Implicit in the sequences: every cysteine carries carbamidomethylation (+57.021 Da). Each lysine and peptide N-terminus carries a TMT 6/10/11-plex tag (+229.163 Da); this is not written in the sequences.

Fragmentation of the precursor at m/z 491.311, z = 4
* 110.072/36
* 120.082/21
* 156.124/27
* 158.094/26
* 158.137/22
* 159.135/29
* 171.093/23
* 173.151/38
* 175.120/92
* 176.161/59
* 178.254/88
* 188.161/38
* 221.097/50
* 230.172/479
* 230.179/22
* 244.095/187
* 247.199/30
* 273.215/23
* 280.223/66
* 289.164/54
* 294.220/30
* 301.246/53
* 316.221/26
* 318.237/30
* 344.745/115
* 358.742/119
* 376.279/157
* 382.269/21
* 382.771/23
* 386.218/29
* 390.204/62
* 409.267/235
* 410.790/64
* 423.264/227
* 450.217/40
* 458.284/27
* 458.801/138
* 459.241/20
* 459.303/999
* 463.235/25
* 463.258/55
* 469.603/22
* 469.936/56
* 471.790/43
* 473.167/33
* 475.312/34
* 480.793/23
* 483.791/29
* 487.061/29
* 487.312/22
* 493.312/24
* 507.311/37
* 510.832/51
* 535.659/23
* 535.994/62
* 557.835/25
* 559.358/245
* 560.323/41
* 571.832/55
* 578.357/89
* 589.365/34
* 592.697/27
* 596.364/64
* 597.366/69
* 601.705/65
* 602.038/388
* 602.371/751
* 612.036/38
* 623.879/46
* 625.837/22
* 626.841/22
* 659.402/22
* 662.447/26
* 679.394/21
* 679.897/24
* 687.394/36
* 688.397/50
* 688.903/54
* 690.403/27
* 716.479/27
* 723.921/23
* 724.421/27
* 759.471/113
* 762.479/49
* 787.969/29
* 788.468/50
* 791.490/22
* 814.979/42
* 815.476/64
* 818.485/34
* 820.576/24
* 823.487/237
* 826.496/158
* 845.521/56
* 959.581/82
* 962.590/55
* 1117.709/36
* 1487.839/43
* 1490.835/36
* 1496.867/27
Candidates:
1. KEEPAESKK: confident
Modified residues: only the fixed ones
Monoisotopic mass: 1961.1969 Da
Bonds covered: 7 of 8
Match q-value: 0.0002
Ions assigned: tag ion 230.172, b(1) 2+ 294.220, b(2) 2+ 358.742, y(1) 376.279, y(3) 2+ 410.790, b(3) 2+ 423.264, b(4) 2+ 471.790, y(4) 2+ 475.312, b(5) 2+ 507.311, y(5) 2+ 510.832, y(6) 2+ 559.358, b(6) 2+ 571.832, y(7) 2+ 623.879, y(8)-H2O 2+ 679.394, y(8)-H2O 2+ M+1 679.897, y(8) 2+ 688.397, y(8) 2+ M+1 688.903, b(2) 716.479, y(3) 820.576, b(3) 845.521, y(6) 1117.709

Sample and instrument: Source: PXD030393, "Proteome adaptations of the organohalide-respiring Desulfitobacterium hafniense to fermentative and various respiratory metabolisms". The sample is from Desulfitobacterium hafniense DCB-2. Protein digestion was performed with trypsin. Fragment spectra were generated by HCD and measured on Orbitrap Fusion Lumos.